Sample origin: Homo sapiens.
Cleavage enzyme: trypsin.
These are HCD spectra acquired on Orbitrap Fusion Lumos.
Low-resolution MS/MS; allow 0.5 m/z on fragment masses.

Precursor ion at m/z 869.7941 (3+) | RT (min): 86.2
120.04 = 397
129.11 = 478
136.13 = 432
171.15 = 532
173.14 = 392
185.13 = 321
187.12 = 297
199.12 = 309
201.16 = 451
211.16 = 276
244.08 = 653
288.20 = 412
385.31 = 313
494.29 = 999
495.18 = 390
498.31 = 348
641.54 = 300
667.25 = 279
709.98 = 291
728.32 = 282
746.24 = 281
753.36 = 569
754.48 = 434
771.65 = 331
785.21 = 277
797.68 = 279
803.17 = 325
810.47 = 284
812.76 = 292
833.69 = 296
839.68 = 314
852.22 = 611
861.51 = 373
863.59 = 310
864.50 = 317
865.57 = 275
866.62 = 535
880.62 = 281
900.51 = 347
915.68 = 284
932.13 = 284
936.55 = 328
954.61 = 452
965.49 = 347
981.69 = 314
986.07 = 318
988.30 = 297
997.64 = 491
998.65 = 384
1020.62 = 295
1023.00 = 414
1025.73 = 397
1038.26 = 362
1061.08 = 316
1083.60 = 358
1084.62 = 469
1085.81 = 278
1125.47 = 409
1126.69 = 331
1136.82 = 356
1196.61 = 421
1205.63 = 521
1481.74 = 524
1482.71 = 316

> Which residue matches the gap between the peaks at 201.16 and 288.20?
That is a gap of 87.04, so it matches serine (S) (residue mass 87.03).

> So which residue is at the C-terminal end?
Lysine, written K.

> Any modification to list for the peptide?
None to report.

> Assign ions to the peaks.
494.29 = y4, 753.36 = y7, 866.62 = y8, 1481.74 = y14, 997.64 = y9, 129.11 = y1-H2O, 954.61 = y18++, 201.16 = b2, 288.20 = b3, 1125.47 = y10, 173.14 = a2, 495.18 = y4 13C, 998.65 = y9 13C, 498.31 = b5-H2O, 900.51 = b9, 803.17 = y23+++, 1482.71 = y14 13C, 199.12 = y3++

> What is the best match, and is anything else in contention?
VTSEVALAEILGADLQMLSGDPHLK
How sure: almost certain, 99%
Other contenders: nothing close

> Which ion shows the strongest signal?
Peak m/z 494.29 -> y4: the last 4 residues (PHLK), charge 1+.

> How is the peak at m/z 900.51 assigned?
mz=900.51; ion=b9; description=the first 9 residues (VTSEVALAE), charge 1+

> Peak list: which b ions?
b2, b3 and b9.